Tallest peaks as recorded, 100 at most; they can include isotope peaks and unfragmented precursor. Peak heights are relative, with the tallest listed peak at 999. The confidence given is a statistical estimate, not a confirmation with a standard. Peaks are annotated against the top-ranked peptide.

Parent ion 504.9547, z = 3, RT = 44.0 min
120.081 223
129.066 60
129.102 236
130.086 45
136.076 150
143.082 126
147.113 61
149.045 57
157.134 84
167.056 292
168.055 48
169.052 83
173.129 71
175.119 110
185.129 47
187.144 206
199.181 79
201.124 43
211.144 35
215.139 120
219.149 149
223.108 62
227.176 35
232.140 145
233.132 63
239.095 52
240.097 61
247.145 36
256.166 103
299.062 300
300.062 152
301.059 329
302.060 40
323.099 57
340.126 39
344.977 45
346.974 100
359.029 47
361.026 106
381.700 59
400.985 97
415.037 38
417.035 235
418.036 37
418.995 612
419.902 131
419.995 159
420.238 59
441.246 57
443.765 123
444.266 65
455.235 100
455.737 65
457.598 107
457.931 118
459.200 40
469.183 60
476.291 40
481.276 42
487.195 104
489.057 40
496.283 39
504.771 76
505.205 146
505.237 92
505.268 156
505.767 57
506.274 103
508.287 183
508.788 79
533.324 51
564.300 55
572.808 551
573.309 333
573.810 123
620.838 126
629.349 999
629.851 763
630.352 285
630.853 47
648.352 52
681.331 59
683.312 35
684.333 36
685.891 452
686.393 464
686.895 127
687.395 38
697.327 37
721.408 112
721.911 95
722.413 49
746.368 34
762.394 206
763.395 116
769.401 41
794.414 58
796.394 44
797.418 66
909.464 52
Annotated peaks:
- 143.082: b2
- 175.119: y1
- 232.140: y2
- 256.166: b3
- 419.902: y10³⁺
- 420.238: y10³⁺ M+1
- 443.765: y7²⁺
- 444.266: y7²⁺ M+1
- 457.598: y11³⁺
- 457.931: y11³⁺ M+1
- 481.276: y12³⁺
- 508.287: y8²⁺
- 508.788: y8²⁺ M+1
- 564.300: y9-NH3²⁺
- 572.808: y9²⁺
- 573.309: y9²⁺ M+1
- 573.810: y9²⁺ M+2
- 620.838: y10-NH3²⁺
- 629.349: y10²⁺
- 629.851: y10²⁺ M+1
- 630.352: y10²⁺ M+2
- 630.853: y10²⁺ M+3
- 685.891: y11²⁺
- 686.393: y11²⁺ M+1
- 686.895: y11²⁺ M+2
- 687.395: y11²⁺ M+3
- 721.408: y12²⁺
- 721.911: y12²⁺ M+1
- 722.413: y12²⁺ M+2
Peptide: AAILEEKRQLEGR
Probability correct: 99%
Mods: none; Molecular formula: C64H113N21O21; Monoisotopic mass: 1511.8420 Da; Backbone bonds with an ion: 8 of 12; Source protein: Myosin-14 (MYH14, Q7Z406); Location: 1742-1754; Species: Homo sapiens; Observed mass: 1511.842 Da

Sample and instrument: The sample comes from Homo sapiens. The sample: strain: LX-2; material: cell lysate; treatment: TGF-β1. Digested with trypsin. Instrument: Q Exactive, HCD.